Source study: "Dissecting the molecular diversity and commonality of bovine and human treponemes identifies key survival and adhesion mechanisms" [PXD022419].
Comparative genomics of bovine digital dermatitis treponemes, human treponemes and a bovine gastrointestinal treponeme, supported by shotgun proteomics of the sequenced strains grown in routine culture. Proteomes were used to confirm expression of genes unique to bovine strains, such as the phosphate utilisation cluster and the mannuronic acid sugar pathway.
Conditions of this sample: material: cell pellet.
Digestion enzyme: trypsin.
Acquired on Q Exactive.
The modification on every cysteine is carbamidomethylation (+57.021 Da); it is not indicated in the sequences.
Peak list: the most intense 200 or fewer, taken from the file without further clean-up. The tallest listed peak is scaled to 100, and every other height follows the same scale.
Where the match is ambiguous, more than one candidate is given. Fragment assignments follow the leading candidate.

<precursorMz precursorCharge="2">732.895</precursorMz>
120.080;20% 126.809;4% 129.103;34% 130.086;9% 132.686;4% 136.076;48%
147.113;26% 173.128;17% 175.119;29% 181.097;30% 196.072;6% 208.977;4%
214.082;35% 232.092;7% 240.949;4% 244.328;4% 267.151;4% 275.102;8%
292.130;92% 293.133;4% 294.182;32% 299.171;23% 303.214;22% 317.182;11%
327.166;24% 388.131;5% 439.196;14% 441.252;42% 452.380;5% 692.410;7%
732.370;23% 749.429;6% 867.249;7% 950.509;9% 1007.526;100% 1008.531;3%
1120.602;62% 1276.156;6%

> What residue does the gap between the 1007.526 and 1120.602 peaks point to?
Difference 113.076, in line with leucine or isoleucine (L/I) (residue mass 113.084).

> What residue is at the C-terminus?
R, that is, arginine.

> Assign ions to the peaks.
y1 +R at 175.12 | y2 +K at 303.21 | y5 +FLE at 692.41 | y6 +G at 749.43 | y8 +NS at 950.51 | y9 +G at 1007.53 | y10 +I at 1120.60 | b3 +GSS at 232.09 | b3-H2O at 214.08 | b4-H2O at 327.17 | SGF internal at 292.13 | imm(F) at 120.08 | SGF internal isotope at 293.13 | y9 isotope at 1008.53

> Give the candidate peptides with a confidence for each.
GSSIIGNSGFLEKR
Confidence: 0.99

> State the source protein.
NAD(P)/FAD-dependent oxidoreductase (FUT82_15030, A0AAE6IVV9, Treponema phagedenis), residues 288 to 301; number of other genes with the same peptide: 1.